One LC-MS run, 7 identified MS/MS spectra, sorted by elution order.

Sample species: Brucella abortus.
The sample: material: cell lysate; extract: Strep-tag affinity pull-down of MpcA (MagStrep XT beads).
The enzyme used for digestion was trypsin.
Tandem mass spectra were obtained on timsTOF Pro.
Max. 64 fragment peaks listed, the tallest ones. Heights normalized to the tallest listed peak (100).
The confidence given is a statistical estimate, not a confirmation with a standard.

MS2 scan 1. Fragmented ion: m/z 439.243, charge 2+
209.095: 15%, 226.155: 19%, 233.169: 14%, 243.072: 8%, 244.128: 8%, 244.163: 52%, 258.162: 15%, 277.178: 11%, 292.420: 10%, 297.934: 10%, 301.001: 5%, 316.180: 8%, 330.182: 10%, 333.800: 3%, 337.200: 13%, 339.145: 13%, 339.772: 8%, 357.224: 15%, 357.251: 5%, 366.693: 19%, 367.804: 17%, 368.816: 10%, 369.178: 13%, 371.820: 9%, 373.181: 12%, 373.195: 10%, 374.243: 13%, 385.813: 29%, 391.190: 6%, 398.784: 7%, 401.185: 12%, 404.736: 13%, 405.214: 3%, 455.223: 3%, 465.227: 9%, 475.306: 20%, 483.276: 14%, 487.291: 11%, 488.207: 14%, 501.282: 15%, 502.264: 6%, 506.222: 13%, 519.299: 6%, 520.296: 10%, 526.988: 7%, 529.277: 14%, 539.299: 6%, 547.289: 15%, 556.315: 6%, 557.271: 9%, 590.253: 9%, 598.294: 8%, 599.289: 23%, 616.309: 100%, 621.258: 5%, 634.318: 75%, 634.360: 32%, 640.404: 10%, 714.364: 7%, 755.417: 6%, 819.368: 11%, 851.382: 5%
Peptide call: DKFKDPK 95%
PTMs: none; Calculated mass: 876.4705 Da; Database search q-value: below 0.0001; Taxon: Brucella abortus
Explained peaks: [(226.155, "y2-H2O"), (244.128, "b2"), (244.163, "y2"), (373.181, "b3-H2O"), (391.190, "b3"), (487.291, "y4"), (501.282, "b4-H2O"), (502.264, "b4-NH3"), (519.299, "b4"), (616.309, "b5-H2O"), (634.318, "b5"), (634.360, "y5")]

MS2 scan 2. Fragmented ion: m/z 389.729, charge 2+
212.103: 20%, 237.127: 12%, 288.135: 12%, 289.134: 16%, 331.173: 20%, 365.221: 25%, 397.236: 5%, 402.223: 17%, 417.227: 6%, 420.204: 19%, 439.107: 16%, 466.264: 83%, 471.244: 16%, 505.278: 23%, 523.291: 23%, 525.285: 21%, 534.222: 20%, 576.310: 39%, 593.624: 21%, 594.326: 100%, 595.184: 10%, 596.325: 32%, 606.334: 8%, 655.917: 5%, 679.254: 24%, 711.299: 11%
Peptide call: AIAGTFAK 99%
PTMs: none; Calculated mass: 777.4385 Da; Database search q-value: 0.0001; Taxon: Brucella abortus
Explained peaks: [(365.221, "y3"), (466.264, "y4"), (505.278, "y5-H2O"), (523.291, "y5"), (576.310, "y6-H2O"), (594.326, "y6")]

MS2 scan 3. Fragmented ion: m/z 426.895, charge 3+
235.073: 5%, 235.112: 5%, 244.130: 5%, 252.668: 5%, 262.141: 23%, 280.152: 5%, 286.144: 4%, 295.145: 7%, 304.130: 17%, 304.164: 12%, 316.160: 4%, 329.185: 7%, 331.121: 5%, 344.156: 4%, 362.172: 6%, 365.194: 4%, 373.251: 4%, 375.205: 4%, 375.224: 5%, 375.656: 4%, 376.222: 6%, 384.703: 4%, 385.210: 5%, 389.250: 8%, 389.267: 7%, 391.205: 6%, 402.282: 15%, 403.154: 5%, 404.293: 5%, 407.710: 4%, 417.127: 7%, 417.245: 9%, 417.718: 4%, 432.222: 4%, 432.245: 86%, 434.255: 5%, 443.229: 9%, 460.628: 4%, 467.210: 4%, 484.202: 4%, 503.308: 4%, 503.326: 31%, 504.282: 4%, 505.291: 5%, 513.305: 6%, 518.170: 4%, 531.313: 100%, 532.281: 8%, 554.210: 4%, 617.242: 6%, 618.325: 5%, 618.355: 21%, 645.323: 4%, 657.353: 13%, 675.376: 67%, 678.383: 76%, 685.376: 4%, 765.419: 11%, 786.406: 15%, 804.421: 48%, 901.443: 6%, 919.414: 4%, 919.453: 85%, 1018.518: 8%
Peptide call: LFVDEGDTVKR 99%
PTMs: none; Calculated mass: 1277.6616 Da; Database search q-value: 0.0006; Taxon: Brucella abortus
Explained peaks: [(329.185, "y6-H2O 2+"), (362.172, "int FVD"), (402.282, "y3"), (417.127, "int DEGD"), (503.326, "y4"), (618.355, "y5"), (675.376, "y6"), (786.406, "y7-H2O"), (804.421, "y7"), (901.443, "y8-H2O"), (919.453, "y8"), (1018.518, "y9")]
Probable second peptide in the scan: SSFVGIDK [z=2] - y2 262.141, y3 375.224, y4 432.245, y5 531.313, y6 678.383

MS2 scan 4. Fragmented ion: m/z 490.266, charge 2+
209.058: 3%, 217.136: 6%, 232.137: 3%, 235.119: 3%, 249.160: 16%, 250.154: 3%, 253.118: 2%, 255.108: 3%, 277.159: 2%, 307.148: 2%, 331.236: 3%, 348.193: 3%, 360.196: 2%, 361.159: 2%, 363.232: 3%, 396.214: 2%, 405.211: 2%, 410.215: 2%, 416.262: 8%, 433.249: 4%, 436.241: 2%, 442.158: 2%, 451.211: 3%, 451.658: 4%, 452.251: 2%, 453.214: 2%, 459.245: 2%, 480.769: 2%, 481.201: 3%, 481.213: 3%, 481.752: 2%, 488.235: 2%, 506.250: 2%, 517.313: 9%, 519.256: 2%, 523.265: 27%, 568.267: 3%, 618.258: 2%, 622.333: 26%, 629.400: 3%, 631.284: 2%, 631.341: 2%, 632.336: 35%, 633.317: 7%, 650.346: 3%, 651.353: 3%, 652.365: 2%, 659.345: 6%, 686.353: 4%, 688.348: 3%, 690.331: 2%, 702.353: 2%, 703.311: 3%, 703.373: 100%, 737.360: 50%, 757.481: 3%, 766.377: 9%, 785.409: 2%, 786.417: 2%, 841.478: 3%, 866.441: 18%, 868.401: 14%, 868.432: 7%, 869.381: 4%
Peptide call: LYADTLAGR 99%
PTMs: none; Calculated mass: 978.5134 Da; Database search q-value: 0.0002; Taxon: Brucella abortus
Explained peaks: [(232.137, "y2"), (249.160, "a2"), (250.154, "y5-H2O 2+"), (277.159, "b2"), (348.193, "b3"), (416.262, "y4"), (481.752, "precursor-NH3 2+"), (517.313, "y5"), (632.336, "y6"), (659.345, "b6-H2O"), (686.353, "y7-NH3"), (703.373, "y7"), (866.441, "y8")]
Probable second peptide in the scan: LMDVYANR [z=2] - y4 523.265, y5 622.333, y6 737.360, y7 868.401

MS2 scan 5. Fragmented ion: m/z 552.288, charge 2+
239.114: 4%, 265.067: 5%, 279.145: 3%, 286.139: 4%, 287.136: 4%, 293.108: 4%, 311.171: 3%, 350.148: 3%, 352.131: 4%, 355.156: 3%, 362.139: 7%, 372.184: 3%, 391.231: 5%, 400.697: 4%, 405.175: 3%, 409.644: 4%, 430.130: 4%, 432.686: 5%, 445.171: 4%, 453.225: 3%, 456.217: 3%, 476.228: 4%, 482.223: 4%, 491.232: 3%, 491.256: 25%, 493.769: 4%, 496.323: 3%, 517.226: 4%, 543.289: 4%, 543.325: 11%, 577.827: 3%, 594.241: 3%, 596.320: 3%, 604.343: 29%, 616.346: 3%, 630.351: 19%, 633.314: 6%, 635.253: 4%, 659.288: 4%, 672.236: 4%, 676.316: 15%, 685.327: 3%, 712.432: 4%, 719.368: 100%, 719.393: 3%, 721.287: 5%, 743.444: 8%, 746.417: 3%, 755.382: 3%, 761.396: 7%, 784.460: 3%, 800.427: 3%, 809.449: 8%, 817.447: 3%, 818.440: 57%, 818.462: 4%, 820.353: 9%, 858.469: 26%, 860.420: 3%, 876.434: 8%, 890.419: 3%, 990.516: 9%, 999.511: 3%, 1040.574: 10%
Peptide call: DGLVDLSQTR 90%
PTMs: none; Calculated mass: 1102.5619 Da; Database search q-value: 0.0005; Taxon: Brucella abortus
Explained peaks: [(286.139, "b3"), (482.223, "b5-H2O"), (491.256, "y4"), (543.289, "precursor-H2O 2+"), (604.343, "y5"), (719.368, "y6"), (800.427, "y7-H2O"), (818.440, "y7")]
Probable second peptide in the scan: VM(ox)DLSPTGIR [z=2] - b3 362.139, y5 543.325, y7 743.444, y8 858.469

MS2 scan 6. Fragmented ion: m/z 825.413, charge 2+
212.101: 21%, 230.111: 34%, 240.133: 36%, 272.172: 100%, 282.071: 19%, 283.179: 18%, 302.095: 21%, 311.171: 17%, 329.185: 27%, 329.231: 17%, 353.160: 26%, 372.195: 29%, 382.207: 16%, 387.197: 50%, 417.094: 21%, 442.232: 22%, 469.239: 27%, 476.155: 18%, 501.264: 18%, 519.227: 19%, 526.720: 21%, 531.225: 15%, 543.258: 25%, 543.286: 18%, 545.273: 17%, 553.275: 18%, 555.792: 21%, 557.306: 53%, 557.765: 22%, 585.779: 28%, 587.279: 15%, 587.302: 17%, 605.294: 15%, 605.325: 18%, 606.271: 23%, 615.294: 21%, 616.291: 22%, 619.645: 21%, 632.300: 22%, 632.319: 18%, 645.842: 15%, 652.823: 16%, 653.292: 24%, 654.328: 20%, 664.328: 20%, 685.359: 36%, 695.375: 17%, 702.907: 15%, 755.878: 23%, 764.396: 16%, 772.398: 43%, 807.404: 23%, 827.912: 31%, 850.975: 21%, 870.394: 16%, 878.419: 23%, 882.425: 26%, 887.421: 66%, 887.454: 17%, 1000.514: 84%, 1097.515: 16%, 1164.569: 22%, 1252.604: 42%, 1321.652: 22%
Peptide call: AASVASYLDSQGIDPR 99%
PTMs: none; Calculated mass: 1648.8057 Da; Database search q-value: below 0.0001; Taxon: Brucella abortus
Explained peaks: [(212.101, "b3-H2O"), (230.111, "b3"), (272.172, "y2"), (311.171, "b4-H2O"), (329.185, "b4"), (382.207, "b5-H2O"), (387.197, "y3"), (469.239, "b6-H2O"), (557.306, "y5"), (632.300, "b7-H2O"), (652.823, "y12-NH3 2+"), (685.359, "y6"), (772.398, "y7"), (870.394, "y8-NH3"), (878.419, "b9"), (887.421, "y8"), (1000.514, "y9"), (1321.652, "y12")]

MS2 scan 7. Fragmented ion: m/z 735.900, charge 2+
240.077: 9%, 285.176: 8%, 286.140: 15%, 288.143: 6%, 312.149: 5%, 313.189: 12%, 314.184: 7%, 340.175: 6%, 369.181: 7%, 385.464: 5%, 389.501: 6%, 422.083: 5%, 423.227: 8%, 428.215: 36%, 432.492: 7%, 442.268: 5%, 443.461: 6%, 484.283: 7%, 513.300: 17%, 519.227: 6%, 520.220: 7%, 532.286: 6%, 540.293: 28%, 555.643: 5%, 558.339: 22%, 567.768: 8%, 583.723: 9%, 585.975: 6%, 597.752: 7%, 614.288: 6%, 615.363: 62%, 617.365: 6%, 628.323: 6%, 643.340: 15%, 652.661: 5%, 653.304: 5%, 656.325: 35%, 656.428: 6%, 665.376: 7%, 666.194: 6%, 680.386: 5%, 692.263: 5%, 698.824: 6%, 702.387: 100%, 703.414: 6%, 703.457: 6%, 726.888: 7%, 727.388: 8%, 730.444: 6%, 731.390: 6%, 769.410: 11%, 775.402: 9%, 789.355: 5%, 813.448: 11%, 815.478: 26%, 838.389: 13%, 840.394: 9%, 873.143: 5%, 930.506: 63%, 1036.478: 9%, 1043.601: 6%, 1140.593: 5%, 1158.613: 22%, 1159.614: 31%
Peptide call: AAGLDIDLSGGGLGVR 99%
PTMs: none; Calculated mass: 1469.7838 Da; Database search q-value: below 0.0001; Taxon: Brucella abortus
Explained peaks: [(286.140, "int GLD"), (313.189, "b4"), (314.184, "y3-NH3"), (428.215, "b5"), (484.283, "y5-NH3"), (513.300, "y11-H2O 2+"), (558.339, "y6"), (615.363, "y7"), (656.325, "b7"), (702.387, "y8"), (726.888, "precursor-H2O 2+"), (727.388, "precursor-NH3 2+"), (769.410, "b8"), (815.478, "y9"), (930.506, "y10"), (1043.601, "y11"), (1140.593, "b13"), (1158.613, "y12")]